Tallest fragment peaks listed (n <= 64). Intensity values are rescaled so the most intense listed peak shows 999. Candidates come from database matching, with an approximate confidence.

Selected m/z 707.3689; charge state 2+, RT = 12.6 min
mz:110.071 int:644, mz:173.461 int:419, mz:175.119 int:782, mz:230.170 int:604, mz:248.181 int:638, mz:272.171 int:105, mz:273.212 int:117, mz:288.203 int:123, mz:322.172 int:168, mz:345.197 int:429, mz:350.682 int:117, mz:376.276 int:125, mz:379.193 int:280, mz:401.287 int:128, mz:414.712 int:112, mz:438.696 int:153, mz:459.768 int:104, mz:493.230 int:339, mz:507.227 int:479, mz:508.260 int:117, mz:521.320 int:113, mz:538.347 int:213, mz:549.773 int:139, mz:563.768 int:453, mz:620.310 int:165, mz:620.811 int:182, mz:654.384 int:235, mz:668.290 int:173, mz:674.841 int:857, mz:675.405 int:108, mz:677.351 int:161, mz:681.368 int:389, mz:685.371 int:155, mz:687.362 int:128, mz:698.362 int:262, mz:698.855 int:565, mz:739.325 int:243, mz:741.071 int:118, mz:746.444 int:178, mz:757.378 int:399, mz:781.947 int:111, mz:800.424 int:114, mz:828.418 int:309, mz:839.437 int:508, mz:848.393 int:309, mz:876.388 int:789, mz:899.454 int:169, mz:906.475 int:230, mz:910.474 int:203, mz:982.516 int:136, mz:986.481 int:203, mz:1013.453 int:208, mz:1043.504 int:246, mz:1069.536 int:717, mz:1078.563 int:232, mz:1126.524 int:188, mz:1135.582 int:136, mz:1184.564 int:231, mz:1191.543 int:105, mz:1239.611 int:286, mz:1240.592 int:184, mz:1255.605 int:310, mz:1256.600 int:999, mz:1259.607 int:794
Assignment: [TMT6plex]-DYC[Carbamidomethyl]AHHLIR, high, 99%
Mods: a TMT 6/10/11-plex tag on the N-terminus and carbamidomethylation on C3 | Monoisotopic mass: 1412.7186 Da | Precursor error: +3.3 ppm | Backbone bonds with an ion: 8 of 8 | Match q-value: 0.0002 | From protein: NADH dehydrogenase [ubiquinone] 1 beta subcomplex subunit 7 (NDUFB7, P17568) | Species: Homo sapiens | Measured neutral mass: 1412.723 Da | Order taken from the database: none
Matched peaks:
876.388: b5
175.119: y1
1069.536: y8
110.071: H immonium
230.170: cleaved tag
698.855: precursor-NH3++
507.227: b6++
563.768: b7++
345.197: b1
848.393: a5
1239.611: b8
698.362: precursor-H2O++
739.325: b4
906.475: y7
538.347: y4
1013.453: b6
1126.524: b7
620.811: b8++ iso1
746.444: y6
668.290: b3
620.310: b8++
438.696: b5++
401.287: y3
288.203: y2
508.260: b2
521.320: y4-NH3
675.405: y5

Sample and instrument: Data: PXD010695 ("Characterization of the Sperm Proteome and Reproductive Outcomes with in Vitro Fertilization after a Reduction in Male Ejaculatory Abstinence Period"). The sample is from Homo sapiens. Experimental condition: material: sperm from semen; clinical group: normal. The protein sample was treated with trypsin for digestion. Peptides were fragmented with HCD and the spectra were recorded on Orbitrap Fusion.